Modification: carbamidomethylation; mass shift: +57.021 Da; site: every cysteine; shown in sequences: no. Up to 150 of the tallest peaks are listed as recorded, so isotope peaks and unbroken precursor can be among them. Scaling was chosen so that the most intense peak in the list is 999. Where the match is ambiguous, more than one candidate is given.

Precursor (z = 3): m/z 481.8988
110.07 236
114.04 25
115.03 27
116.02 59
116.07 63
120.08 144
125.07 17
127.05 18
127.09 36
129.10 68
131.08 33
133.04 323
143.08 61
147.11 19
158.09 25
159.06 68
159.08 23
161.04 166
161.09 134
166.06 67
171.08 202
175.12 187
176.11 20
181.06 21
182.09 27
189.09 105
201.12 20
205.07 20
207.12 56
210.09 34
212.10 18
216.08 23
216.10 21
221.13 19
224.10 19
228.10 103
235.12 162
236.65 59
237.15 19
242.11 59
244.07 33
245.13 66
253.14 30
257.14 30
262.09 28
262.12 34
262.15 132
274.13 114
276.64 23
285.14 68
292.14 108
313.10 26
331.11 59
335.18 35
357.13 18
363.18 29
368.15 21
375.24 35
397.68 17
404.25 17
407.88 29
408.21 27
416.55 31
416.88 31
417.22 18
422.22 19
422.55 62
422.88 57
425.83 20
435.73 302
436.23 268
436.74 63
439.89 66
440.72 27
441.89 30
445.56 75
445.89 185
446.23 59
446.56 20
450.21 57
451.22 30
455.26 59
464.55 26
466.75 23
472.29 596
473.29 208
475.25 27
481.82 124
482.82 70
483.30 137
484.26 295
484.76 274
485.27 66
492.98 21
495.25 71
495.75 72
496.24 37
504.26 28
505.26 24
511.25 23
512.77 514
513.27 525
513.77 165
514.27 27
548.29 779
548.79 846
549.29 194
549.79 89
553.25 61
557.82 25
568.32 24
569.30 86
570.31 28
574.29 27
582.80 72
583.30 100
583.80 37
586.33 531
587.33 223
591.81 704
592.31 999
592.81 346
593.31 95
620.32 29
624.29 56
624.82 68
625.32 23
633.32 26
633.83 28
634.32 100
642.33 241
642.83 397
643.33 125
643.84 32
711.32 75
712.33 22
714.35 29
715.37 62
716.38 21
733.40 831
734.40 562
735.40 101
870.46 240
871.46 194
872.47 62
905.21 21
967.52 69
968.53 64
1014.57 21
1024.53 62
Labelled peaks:
110.07 → H immonium
120.08 → F immonium
131.08 → SA-CO internal
133.04 → a1
158.09 → y1-NH3
159.08 → SA internal
161.09 → TS-CO internal
171.08 → TS-H2O internal
175.12 → y1
189.09 → TS internal
201.12 → LS internal
207.12 → PH-CO internal
212.10 → NP internal
216.10 → SAG internal
235.12 → PH internal
236.65 → y4(2+)
244.07 → b2-H2O
245.13 → y2-NH3
257.14 → HF-CO internal
262.09 → b2
262.15 → y2
285.14 → HF internal
292.14 → GPH internal
331.11 → b3-H2O
363.18 → AGPH internal
375.24 → y3
435.73 → y7(2+)
436.23 → y7(2+)+i
436.74 → y7(2+)+2i
455.26 → y4-NH3
472.29 → y4
473.29 → y4+i
484.26 → y8(2+)
484.76 → y8(2+)+i
485.27 → y8(2+)+2i
512.77 → y9(2+)
513.27 → y9(2+)+i
513.77 → y9(2+)+2i
514.27 → y9(2+)+3i
548.29 → y10(2+)
548.79 → y10(2+)+i
549.29 → y10(2+)+2i
549.79 → y10(2+)+3i
568.32 → y5-H2O
582.80 → y11-H2O(2+)
583.30 → y11-H2O(2+)+i
586.33 → y5
587.33 → y5+i
591.81 → y11(2+)
592.31 → y11(2+)+i
592.81 → y11(2+)+2i
593.31 → y11(2+)+3i
633.32 → y12-H2O(2+)
633.83 → y12-H2O(2+)+i
642.33 → y12(2+)
733.40 → y6
734.40 → y6+i
735.40 → y6+2i
870.46 → y7
871.46 → y7+i
872.47 → y7+2i
967.52 → y8
968.53 → y8+i
1024.53 → y9
First choice: CTSAGPHFNPLSR, probability 0.99
Modifications: only the fixed ones; Molecular formula: C61H94N20O19S; Calculated mass: 1442.6725 Da; Precursor error: +1.4 ppm; Intensity explained: 76%; Bond coverage: 12 of 12; From protein: Superoxide dismutase [Cu-Zn] (SOD1, P00441); Protein positions: 58-70; Precursor neutral mass: 1442.675 Da

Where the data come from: The sample was sourced from Homo sapiens. Tandem mass spectra were obtained by HCD.